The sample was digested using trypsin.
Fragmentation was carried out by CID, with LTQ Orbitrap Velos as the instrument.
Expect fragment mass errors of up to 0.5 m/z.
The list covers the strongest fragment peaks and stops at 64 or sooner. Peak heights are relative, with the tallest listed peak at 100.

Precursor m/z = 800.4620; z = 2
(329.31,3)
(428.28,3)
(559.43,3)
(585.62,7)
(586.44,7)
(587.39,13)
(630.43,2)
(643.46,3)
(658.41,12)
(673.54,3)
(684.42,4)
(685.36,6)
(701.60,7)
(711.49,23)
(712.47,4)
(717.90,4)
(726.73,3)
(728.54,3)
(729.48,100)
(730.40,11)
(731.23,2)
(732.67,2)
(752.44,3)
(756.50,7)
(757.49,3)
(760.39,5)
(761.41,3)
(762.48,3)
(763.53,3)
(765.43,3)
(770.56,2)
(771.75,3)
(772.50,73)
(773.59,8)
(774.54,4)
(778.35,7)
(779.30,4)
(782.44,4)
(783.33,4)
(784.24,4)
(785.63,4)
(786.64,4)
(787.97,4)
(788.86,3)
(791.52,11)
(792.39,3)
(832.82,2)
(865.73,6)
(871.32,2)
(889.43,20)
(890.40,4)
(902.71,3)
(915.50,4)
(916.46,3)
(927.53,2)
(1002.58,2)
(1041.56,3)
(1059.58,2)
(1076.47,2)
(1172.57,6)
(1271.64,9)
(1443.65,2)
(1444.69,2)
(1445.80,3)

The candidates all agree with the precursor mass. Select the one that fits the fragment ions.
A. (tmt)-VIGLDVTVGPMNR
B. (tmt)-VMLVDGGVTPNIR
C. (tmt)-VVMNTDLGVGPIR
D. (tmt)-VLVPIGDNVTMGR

Answer: C
Counting the matched b and y ions gives 5 for A, 3 for B, 14 for C and 4 for D.

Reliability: almost certain
Explained peaks:
| m/z | ion |
|---|---|
| 711.49 | y7 |
| 927.53 | y9 |
| 1172.57 | y11 |
| 1271.64 | y12 |
| 329.31 | b1 |
| 428.28 | b2 |
| 559.43 | b3 |
| 673.54 | b4 |
| 889.43 | b6 |
| 1002.58 | b7 |
| 1059.58 | b8 |
| 756.50 | b5-H2O |
| 871.32 | b6-H2O |
| 791.52 | prec-H2O++ |
| 712.47 | y7 iso1 |
| 890.40 | b6 iso1 |